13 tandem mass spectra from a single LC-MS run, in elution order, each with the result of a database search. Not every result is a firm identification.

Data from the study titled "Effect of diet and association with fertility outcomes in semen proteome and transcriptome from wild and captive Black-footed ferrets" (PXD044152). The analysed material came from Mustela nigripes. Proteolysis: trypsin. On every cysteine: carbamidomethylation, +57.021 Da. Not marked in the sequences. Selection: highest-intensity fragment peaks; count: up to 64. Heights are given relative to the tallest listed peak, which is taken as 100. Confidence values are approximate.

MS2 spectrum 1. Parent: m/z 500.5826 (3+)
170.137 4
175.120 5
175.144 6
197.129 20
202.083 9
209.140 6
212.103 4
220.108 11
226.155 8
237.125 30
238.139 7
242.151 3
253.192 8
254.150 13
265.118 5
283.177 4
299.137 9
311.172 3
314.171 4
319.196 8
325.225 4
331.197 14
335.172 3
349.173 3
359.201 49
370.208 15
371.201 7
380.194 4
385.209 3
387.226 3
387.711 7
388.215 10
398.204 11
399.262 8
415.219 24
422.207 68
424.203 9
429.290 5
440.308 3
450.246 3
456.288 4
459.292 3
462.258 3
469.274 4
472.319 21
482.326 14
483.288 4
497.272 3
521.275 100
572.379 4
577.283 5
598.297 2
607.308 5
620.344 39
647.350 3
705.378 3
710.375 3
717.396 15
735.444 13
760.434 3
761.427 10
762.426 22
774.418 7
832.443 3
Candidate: ASQHELEKDLSDK, fairly confident
PTMs: none | Elemental formula: C62H102N18O25 | Theoretical neutral mass: 1498.7264 Da | Error: -0.3 ppm | Protein: Tektin (TEKT3, M3XW88)
Explained peaks: 349.173 [y3], 462.258 [y4], 577.283 [y5], 705.378 [y6], 607.308 [y10++], 598.297 [y10-H2O++]

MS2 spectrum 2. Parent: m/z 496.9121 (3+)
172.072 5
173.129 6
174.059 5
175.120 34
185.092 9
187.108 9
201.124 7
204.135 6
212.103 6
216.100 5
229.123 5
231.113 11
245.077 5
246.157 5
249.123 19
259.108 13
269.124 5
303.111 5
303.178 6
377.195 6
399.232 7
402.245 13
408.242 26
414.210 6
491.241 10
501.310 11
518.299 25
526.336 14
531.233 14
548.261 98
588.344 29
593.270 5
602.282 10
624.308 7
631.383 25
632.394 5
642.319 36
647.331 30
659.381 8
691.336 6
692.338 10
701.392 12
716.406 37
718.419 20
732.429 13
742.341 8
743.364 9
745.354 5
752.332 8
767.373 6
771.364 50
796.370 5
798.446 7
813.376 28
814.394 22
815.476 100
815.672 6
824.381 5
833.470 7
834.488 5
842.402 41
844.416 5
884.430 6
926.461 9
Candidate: ERQLDEAVGNMAR, confident
PTMs: none | Elemental formula: C59H101N21O22S | Theoretical neutral mass: 1487.7151 Da | Error: -0.4 ppm | Protein: A-kinase anchor protein 4 (AKAP4, A0A8U0MUB6)
Explained peaks: 175.120 [y1], 246.157 [y2], 377.195 [y3], 491.241 [y4], 548.261 [y5], 647.331 [y6], 414.210 [b3], 642.319 [b5], 771.364 [b6], 842.402 [b7], 531.233 [y5-NH3], 269.124 [b2-NH3], 624.308 [b5-H2O], 824.381 [b7-H2O], 303.111 [int. GNM]
Another precursor seems to contribute: EFGASVVQR (2+), giving 303.178 [y2], 402.245 [y3], 588.344 [y5], 659.381 [y6], 716.406 [y7]

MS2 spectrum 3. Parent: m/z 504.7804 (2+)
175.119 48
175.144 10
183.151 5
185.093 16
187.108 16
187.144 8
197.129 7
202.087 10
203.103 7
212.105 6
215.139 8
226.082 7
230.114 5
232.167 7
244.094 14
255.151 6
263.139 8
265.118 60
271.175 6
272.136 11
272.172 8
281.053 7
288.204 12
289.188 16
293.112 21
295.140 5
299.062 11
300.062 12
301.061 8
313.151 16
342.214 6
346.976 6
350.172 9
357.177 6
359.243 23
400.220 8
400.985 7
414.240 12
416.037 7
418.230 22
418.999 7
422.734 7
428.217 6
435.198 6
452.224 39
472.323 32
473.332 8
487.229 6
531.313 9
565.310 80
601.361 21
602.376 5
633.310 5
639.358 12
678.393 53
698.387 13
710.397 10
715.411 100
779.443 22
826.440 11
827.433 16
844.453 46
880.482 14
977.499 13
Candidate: GATTLLYNR, fairly confident
PTMs: none | Elemental formula: C44H73N13O14 | Theoretical neutral mass: 1007.5400 Da | Error: +6.2 ppm | Protein: Lipase I (LIPI, M3YGZ2)
Explained peaks: 175.119 [y1], 452.224 [y3], 565.310 [y4], 678.393 [y5], 779.443 [y6], 880.482 [y7], 230.114 [b3], 272.136 [y2-NH3], 435.198 [y3-NH3], 212.105 [b3-H2O], 313.151 [b4-H2O]

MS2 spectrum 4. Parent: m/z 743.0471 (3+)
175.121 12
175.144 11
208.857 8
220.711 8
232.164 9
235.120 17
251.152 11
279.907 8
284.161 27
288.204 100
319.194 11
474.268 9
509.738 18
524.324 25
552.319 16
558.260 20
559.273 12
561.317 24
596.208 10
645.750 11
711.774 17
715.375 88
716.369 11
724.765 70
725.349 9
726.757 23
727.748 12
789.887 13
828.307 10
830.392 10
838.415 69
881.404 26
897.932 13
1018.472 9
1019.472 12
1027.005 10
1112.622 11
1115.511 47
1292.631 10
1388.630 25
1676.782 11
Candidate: LSTLHPIVNHPHYEDADLR, fairly confident
PTMs: none | Elemental formula: C99H151N29O30 | Theoretical neutral mass: 2226.1182 Da | Error: +0.6 ppm | Protein: Dpy-19 like 2 (DPY19L2, M3Y904)
Explained peaks: 175.121 [y1], 288.204 [y2], 474.268 [y4], 881.404 [y7], 1018.472 [y8], 509.738 [y8++], 1115.511 [y9], 558.260 [y9++], 789.887 [y13++], 838.415 [y14++], 552.319 [b5], 1112.622 [b10], 1027.005 [b18++], 897.932 [y15-H2O++], 284.161 [b3-H2O], 524.324 [a5], 235.120 [int. HP], 251.152 [int. LH], 561.317 [int. PIVNH]

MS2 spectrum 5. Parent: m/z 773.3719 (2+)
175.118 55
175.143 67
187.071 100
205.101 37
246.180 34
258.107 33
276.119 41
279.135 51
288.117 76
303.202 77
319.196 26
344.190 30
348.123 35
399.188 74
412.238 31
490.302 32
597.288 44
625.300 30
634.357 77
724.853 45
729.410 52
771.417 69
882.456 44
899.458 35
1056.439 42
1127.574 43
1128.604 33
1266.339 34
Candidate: GETMDLQHGSPFVK, confident
PTMs: none | Elemental formula: C67H104N18O22S | Theoretical neutral mass: 1544.7293 Da | Error: -0.1 ppm | Protein: L-lactate dehydrogenase (LOC101686916, A0A8U0NHL0)
Explained peaks: 246.180 [y2], 490.302 [y4], 634.357 [y6], 771.417 [y7], 899.458 [y8], 1127.574 [y10], 187.071 [b2], 288.117 [b3], 1056.439 [b10], 882.456 [y8-NH3], 348.123 [int. TMD]

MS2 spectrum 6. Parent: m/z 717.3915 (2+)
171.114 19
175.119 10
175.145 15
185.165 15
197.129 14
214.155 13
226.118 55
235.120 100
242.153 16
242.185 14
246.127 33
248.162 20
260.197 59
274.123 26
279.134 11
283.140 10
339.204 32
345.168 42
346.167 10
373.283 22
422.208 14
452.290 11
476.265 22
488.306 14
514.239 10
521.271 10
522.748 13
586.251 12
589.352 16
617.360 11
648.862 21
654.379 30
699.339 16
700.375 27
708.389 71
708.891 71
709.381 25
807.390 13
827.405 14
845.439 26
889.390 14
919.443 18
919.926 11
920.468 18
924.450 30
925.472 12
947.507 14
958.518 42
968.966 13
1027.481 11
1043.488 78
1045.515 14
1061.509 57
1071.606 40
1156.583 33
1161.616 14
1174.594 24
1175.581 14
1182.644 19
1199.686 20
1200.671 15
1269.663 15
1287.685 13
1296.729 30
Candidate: HPQILNNEDILK, confident
PTMs: none | Elemental formula: C63H104N18O20 | Theoretical neutral mass: 1432.7674 Da | Error: +0.7 ppm
Explained peaks: 260.197 [y2], 373.283 [y3], 488.306 [y4], 617.360 [y5], 845.439 [y7], 958.518 [y8], 1071.606 [y9], 1199.686 [y10], 1296.729 [y11], 648.862 [y11++], 235.120 [b2], 476.265 [b4], 589.352 [b5], 1061.509 [b9], 1174.594 [b10], 1287.685 [b11], 242.185 [y2-H2O], 1182.644 [y10-NH3], 345.168 [b3-H2O], 1043.488 [b9-H2O], 522.748 [b9-NH3++], 1156.583 [b10-H2O], 1269.663 [b11-H2O], 708.389 [precursor-H2O++], 708.891 [precursor-NH3++], 214.155 [int. QI-CO], 226.118 [int. PQ], 242.153 [int. QI], 339.204 [int. PQI], 452.290 [int. PQIL]

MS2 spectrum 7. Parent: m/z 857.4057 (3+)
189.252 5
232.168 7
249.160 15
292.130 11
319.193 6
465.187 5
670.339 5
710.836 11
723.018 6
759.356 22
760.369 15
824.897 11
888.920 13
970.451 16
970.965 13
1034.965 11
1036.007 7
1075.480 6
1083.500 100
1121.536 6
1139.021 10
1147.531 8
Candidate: LYQPEYQEVSTEEQREEISGR, fairly confident
PTMs: none | Elemental formula: C109H168N30O42 | Theoretical neutral mass: 2569.1932 Da | Error: +0.8 ppm
Explained peaks: 710.836 [y12++], 760.369 [y13++], 824.897 [y14++], 888.920 [y15++], 970.451 [y16++], 1034.965 [y17++], 1083.500 [y18++], 1147.531 [y19++], 1139.021 [y19-NH3++], 249.160 [a2], 292.130 [int. YQ]

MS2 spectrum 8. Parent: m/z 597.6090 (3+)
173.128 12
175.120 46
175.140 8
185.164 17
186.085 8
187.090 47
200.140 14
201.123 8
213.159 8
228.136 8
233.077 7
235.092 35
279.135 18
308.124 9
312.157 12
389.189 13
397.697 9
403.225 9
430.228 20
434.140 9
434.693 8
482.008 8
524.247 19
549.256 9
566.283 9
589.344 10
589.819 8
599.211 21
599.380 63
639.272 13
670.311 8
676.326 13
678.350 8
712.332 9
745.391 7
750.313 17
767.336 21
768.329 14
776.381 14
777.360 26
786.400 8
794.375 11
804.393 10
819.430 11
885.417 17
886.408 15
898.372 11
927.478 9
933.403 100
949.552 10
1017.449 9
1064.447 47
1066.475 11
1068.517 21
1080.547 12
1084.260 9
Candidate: QQTHALDVMQDSFDR, fairly confident
PTMs: none | Elemental formula: C74H115N23O27S | Theoretical neutral mass: 1789.8053 Da | Error: -0.1 ppm
Explained peaks: 175.120 [y1], 524.247 [y4], 639.272 [y5], 767.336 [y6], 898.372 [y7], 794.375 [b7], 397.697 [b7++], 750.313 [y6-NH3], 776.381 [b7-H2O], 777.360 [b7-NH3]

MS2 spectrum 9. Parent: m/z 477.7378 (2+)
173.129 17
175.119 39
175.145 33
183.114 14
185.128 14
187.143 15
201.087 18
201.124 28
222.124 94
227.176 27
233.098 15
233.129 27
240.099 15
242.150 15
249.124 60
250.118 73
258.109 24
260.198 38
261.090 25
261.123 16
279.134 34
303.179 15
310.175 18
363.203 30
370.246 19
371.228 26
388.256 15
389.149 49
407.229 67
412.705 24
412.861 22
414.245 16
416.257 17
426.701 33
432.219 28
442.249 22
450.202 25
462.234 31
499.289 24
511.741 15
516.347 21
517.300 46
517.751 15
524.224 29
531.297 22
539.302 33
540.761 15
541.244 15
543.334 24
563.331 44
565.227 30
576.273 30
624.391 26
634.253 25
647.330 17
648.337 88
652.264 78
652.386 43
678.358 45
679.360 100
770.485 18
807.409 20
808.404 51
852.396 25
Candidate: FEDFLQR, fairly confident
PTMs: none | Elemental formula: C44H63N11O13 | Theoretical neutral mass: 953.4607 Da | Error: +0.4 ppm
Explained peaks: 175.119 [y1], 303.179 [y2], 563.331 [y4], 678.358 [y5], 807.409 [y6], 249.124 [a2]

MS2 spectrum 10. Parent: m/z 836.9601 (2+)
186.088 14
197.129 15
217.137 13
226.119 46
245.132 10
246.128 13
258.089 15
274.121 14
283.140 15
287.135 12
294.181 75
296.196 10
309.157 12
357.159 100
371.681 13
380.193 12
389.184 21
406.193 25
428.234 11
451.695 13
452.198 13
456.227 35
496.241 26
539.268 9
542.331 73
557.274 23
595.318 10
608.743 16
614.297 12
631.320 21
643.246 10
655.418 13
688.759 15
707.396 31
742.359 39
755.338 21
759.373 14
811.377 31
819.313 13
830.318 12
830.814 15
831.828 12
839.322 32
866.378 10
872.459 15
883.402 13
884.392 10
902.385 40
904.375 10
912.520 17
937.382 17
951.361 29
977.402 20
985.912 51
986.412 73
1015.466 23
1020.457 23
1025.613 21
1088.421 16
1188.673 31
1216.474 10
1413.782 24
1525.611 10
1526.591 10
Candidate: MKPQYLEQLPGQLK, fairly confident
PTMs: none | Elemental formula: C76H125N19O21S | Theoretical neutral mass: 1671.9018 Da | Error: +2.3 ppm
Explained peaks: 542.331 [y5], 655.418 [y6], 912.520 [y8], 1025.613 [y9], 1188.673 [y10], 1413.782 [y12], 707.396 [y12++]
Another precursor seems to contribute: CPVVTGQCLMLNPPNHCETDHQCVSDFK (4+), giving 294.181 [y2], 357.159 [b3], 456.227 [b4], 496.241 [y4], 614.297 [b6], 742.359 [b7], 755.338 [y6], 883.402 [y7], 1020.457 [y8], 1525.611 [y12]

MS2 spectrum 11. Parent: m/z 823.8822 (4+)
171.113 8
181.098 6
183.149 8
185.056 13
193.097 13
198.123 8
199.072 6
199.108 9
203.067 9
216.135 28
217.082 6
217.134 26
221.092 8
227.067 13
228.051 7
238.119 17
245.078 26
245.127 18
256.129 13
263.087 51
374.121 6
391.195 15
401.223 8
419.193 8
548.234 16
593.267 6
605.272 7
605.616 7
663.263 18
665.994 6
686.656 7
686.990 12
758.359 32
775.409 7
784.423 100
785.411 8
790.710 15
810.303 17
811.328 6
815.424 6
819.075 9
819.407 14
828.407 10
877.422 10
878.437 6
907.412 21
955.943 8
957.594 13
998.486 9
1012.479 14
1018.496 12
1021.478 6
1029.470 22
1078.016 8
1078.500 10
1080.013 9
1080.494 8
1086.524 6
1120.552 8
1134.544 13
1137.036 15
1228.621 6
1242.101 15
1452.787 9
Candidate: SKPFPWGDGNHTLFHNSHVNPLPTGYEDE, tentative
Explained peaks: 263.087 [y2], 216.135 [b2], 1080.013 [b19++], 1137.036 [b20++], 758.359 [b20+++], 790.710 [b21+++], 1242.101 [b22++], 828.407 [b22+++], 245.078 [y2-H2O], 374.121 [y3-H2O], 198.123 [b2-H2O], 199.108 [b2-NH3], 1021.478 [b18-H2O++], 238.119 [int. PTG-H2O], 256.129 [int. PTG], 419.193 [int. PTGY], 548.234 [int. PTGYE], 663.263 [int. PTGYED]

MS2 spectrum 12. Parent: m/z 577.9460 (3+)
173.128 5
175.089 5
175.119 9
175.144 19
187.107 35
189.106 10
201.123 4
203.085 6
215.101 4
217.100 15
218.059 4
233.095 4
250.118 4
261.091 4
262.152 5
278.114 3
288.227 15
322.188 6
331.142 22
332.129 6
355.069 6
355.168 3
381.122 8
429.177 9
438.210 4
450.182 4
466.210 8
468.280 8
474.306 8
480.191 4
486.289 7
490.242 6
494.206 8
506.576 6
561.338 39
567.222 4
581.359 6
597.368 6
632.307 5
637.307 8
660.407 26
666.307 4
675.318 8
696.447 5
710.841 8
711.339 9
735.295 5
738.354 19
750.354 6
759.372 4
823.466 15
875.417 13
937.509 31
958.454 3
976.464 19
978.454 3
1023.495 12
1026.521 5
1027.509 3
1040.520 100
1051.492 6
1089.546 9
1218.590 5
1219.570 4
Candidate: DVPAMEITHTFWER, confident
PTMs: none | Elemental formula: C78H114N20O23S | Theoretical neutral mass: 1730.8086 Da | Error: +4.3 ppm
Explained peaks: 175.119 [y1], 490.242 [y3], 637.307 [y4], 738.354 [y5], 875.417 [y6], 438.210 [y6++], 976.464 [y7], 1089.546 [y8], 1218.590 [y9], 675.318 [y10++], 710.841 [y11++], 759.372 [y12++], 506.576 [y12+++], 215.101 [b2], 958.454 [y7-H2O], 666.307 [y10-H2O++], 750.354 [y12-H2O++], 187.107 [a2], 332.129 [int. AME], 711.339 [y11++ isotope]

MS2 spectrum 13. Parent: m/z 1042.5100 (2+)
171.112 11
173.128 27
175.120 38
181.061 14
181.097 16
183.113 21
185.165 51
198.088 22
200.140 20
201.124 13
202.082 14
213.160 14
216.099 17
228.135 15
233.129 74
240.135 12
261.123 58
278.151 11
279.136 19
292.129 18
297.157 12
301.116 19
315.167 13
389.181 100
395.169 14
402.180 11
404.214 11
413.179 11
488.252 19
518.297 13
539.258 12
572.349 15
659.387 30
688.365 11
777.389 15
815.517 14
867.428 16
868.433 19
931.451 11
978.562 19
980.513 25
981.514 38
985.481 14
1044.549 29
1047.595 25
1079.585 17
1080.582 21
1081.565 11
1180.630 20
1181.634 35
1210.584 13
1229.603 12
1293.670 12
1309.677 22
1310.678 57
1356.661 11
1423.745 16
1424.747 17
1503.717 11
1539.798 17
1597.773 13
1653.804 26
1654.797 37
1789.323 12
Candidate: SSSGIDDIETVINTLYNSR, fairly confident
PTMs: none | Elemental formula: C87H142N24O35 | Theoretical neutral mass: 2083.0069 Da | Error: -0.7 ppm | Protein: Sperm equatorial segment protein 1 (SPESP1, M3XMB1)
Explained peaks: 175.120 [y1], 539.258 [y4], 867.428 [y7], 980.513 [y8], 1079.585 [y9], 1180.630 [y10], 1309.677 [y11], 301.116 [b4-H2O], 1080.582 [y9 isotope]